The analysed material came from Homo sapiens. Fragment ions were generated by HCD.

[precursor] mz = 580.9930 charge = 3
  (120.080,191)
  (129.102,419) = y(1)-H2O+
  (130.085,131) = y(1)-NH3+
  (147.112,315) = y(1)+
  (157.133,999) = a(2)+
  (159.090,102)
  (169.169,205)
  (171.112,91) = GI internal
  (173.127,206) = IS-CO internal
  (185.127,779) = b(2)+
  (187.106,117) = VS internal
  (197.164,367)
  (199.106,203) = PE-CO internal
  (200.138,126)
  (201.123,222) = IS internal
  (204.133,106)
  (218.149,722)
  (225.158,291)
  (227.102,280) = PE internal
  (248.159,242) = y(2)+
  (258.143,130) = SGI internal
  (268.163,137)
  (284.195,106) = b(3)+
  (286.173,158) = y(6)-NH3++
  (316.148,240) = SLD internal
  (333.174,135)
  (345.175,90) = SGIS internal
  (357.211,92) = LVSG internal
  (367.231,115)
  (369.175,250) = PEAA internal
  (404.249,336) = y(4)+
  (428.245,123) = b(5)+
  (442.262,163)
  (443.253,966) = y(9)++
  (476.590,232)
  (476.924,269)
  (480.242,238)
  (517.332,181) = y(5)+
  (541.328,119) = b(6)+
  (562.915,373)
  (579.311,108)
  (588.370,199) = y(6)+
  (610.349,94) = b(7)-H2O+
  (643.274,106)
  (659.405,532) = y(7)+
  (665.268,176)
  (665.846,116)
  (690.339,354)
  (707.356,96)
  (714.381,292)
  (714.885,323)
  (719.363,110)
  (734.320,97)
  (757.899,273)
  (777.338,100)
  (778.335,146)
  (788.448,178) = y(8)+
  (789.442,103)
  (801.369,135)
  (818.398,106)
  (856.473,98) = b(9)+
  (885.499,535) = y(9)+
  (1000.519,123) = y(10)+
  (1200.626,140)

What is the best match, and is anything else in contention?
ALVSGISLDPEAAIGVTK
Assignment confidence: high

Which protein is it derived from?
Syntaxin-16 (STX16, O14662), residues 55 to 72.

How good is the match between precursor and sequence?
Calc. m/z 580.9962, error -5.6 ppm.

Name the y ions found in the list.
y1, y2, y4, y5, y6, y7, y8, y9 and y10.